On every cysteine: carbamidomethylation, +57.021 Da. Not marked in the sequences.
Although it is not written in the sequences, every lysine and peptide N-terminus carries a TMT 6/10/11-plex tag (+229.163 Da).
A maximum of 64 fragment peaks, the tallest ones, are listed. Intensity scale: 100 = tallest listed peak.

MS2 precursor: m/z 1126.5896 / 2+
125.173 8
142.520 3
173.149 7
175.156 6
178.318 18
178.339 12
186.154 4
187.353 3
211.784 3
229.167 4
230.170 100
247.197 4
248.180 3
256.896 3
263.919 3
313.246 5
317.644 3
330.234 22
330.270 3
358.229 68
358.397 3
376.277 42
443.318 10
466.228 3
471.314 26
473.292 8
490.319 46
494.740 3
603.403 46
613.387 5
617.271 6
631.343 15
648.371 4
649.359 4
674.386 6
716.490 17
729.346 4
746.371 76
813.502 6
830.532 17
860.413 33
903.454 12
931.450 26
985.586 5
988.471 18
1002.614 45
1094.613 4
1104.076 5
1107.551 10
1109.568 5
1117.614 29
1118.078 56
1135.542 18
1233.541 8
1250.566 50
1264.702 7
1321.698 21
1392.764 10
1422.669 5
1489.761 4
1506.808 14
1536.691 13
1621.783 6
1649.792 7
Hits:
* QLCDNAGFDATNILNK (confidence 99%)
Formula: C91[13C]8H160N24[15N]2O31S
Monoisotopic mass: 2251.1673 Da
Error: -1.2 ppm
Share of listed intensity explained: 81%
Cleavages seen: 14 of 15
From protein: T-complex protein 1 subunit eta (CCT7, Q99832)
Protein positions: 448-463
Organism: Homo sapiens
Observed mass: 2251.165 Da
Order not shown by the fragments: A10-T11
Marked peaks:
125.173 8 none
142.520 3 none
173.149 7 none
175.156 6 none
178.318 18 none
178.339 12 none
186.154 4 none
187.353 3 none
211.784 3 none
229.167 4 none
230.170 100 whole tag
247.197 4 none
248.180 3 none
256.896 3 none
263.919 3 none
313.246 5 none
317.644 3 none
330.234 22 a(1)
330.270 3 none
358.229 68 b(1)
358.397 3 none
376.277 42 y(1)
443.318 10 a(2)
466.228 3 none
471.314 26 b(2)
473.292 8 y(2)-NH3
490.319 46 y(2)
494.740 3 none
603.403 46 y(3)
613.387 5 none
617.271 6 none
631.343 15 b(3)
648.371 4 none
649.359 4 none
674.386 6 none
716.490 17 y(4)
729.346 4 b(4)-NH3
746.371 76 b(4)
813.502 6 y(5)-NH3
830.532 17 y(5)
860.413 33 b(5)
903.454 12 a(6)
931.450 26 b(6)
985.586 5 y(7)-NH3
988.471 18 b(7)
1002.614 45 y(7)
1094.613 4 none
1104.076 5 none
1107.551 10 a(8)
1109.568 5 none
1117.614 29 none
1118.078 56 parent-NH3 2+
1135.542 18 b(8)
1233.541 8 b(9)-NH3
1250.566 50 b(9)
1264.702 7 y(9)
1321.698 21 none
1392.764 10 y(11)
1422.669 5 none
1489.761 4 none
1506.808 14 y(12)
1536.691 13 b(12)
1621.783 6 a(13)
1649.792 7 b(13)

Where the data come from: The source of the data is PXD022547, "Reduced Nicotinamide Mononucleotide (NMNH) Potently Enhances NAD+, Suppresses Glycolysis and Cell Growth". Sample source (organism): Homo sapiens. Conditions of this sample: material: cultured cells. Enzymatic digestion was performed using trypsin. Measured on Orbitrap Fusion Lumos (HCD).